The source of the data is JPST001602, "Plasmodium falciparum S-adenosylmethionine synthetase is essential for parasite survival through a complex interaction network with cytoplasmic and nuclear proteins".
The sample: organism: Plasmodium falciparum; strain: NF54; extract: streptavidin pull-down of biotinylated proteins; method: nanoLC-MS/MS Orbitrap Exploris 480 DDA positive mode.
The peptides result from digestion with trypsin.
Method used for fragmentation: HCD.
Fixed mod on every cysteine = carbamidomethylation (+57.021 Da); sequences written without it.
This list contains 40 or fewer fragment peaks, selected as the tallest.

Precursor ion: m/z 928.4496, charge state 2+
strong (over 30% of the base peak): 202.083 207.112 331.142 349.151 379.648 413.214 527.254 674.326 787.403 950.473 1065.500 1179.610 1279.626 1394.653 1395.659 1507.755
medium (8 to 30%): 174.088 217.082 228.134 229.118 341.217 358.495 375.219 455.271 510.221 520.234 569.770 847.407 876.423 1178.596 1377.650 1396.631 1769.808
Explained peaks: 413.21 is y3 | 527.25 is y4 | 674.33 is y5 | 787.40 is y6 | 950.47 is y7 | 1065.50 is y8 | 1178.60 is y9 | 1279.63 is y10 | 1394.65 is y11 | 1507.76 is y12 | 202.08 is b2 | 349.15 is b3 | 510.22 is y4-NH3 | 1377.65 is y11-NH3 | 331.14 is b3-H2O | 174.09 is a2 | 217.08 is internal-DT | 229.12 is internal-LD | 1395.66 is y11 M+1
Best candidate: NSFLDTLDYIFNHEK (high, 99%)
Formula: C85H122N20O27
Monoisotopic mass: 1854.8788 Da
Precursor error: +3.1 ppm
Explained intensity: 70%
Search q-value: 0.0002
Measured neutral mass: 1854.885 Da
Order not shown by the fragments: N1-S2, H13-K15